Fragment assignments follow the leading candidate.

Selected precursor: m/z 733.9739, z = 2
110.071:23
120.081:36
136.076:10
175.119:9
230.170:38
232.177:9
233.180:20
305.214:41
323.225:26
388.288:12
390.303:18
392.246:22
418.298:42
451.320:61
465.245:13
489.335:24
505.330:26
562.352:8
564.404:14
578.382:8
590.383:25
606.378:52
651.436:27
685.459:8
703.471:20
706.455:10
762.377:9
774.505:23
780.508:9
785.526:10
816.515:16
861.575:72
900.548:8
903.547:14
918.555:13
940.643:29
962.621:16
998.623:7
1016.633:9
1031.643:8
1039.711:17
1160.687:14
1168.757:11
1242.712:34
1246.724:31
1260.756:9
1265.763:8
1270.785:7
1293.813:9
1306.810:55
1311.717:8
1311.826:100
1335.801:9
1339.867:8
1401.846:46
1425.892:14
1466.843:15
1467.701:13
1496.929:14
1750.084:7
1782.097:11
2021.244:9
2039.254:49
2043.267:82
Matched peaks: [(451.320, "y1 +K[TMTpro]"), (564.404, "y2 +L"), (651.436, "y3 +S"), (861.575, "y5 +PL"), (962.621, "y6 +T"), (392.246, "b1 +[TMTpro]-S"), (505.330, "b2 +L"), (606.378, "b3 +T"), (816.515, "b5 +PL"), (903.547, "b6 +S"), (1016.633, "b7 +L"), (998.623, "b7-H2O"), (578.382, "a3"), (305.214, "intact tag")]
Leading candidate: [TMTpro]-SLTPLSLK[TMTpro]
Confidence in the match: very strong
Modifications: a TMTpro tag on the N-terminus and a TMTpro tag on K8
Molecular formula: C55[13C]14H121N11[15N]4O18
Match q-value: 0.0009
Taxon: Rattus norvegicus

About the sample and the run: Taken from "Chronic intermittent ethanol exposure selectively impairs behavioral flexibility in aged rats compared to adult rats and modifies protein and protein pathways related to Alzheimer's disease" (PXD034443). The sample comes from Rattus norvegicus. Sample conditions: material: hippocampus; time: young adult (8 weeks old at start); tmt mix: ethanol gavage and water gavage rats; fraction: 20. The proteins were cleaved with trypsin. Instrument = Q Exactive HF.